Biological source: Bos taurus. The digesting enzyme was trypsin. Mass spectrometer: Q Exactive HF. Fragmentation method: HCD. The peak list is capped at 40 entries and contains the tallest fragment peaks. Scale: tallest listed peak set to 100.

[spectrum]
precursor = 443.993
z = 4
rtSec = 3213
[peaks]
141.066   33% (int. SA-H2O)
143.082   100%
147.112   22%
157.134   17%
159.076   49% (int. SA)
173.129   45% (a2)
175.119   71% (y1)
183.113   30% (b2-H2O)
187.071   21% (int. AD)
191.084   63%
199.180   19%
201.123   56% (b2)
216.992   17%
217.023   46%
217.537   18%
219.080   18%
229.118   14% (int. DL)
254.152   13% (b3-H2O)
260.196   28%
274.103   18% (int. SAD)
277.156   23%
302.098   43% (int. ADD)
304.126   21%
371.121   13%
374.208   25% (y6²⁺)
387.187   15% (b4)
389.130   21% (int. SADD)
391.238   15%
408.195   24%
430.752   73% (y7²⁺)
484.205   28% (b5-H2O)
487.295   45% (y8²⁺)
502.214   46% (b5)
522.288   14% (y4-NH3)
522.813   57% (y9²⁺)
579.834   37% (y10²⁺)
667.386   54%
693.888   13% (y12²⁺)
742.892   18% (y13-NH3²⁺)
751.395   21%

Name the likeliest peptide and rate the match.
LSADDLNALIAHAHRR
Chance of being right: 99%